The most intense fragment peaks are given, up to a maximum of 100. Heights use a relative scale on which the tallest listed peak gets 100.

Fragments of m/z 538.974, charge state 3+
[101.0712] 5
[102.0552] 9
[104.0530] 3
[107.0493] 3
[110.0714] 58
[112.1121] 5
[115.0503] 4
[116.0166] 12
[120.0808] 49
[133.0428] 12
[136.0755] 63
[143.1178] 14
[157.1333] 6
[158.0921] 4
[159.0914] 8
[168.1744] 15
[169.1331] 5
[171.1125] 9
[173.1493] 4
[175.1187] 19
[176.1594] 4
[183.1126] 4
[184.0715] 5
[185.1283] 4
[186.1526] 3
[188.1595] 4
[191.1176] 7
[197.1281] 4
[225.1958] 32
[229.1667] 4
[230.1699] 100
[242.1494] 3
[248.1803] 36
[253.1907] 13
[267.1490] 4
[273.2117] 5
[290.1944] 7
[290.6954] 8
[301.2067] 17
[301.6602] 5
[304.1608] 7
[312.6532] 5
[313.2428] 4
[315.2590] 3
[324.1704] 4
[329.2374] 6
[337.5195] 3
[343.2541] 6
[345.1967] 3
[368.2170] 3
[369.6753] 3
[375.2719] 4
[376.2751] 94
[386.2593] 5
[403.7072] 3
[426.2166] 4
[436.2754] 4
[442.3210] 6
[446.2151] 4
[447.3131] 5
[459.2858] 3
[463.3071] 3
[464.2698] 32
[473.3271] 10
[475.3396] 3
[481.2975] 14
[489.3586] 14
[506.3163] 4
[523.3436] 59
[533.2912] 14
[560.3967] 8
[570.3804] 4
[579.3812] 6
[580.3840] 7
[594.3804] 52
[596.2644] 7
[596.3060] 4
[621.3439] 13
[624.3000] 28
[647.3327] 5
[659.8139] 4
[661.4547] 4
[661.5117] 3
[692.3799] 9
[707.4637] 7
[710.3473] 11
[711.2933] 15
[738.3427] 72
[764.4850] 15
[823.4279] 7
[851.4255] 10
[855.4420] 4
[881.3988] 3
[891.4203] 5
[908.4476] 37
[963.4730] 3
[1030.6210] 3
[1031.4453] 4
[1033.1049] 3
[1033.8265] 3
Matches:
* (+229.16)-AYC(+57.02)NLGLAFK(+229.16)	very high
Modified residues: a TMT 6/10/11-plex tag on the N-terminus, carbamidomethylation on C3 and a TMT 6/10/11-plex tag on K10
Elemental formula: C69[13C]8H121N15[15N]2O18S
Cleavages seen: 9 of 9
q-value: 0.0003
Order not shown by the fragments: none
Peak assignments:
120.08,imm. F
133.04,imm. C(cam)
136.08,imm. Y
143.12,internal LG-28
157.13,internal LA-28
171.11,internal LG
185.13,internal LA
230.17,whole tag
242.15,internal GLA
273.21,a1
301.21,b1
376.28,y1
436.28,a2
464.27,b2
506.32,y2-17
523.34,y2
594.38,y3
596.31,a3
624.30,b3
707.46,y4
710.35,a4
738.34,b4
764.49,y5
823.43,a5
851.43,b5
891.42,b6-17
908.45,b6

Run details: The sample is from Mus musculus. Sample conditions: material: primary lung fibroblasts; tmt channels: control, hypoosmotic, hyperosmotic, low temperature, high temperature (duplicates) mixed in one run. The sample was digested using trypsin. Recorded with HCD fragmentation (instrument: Q Exactive).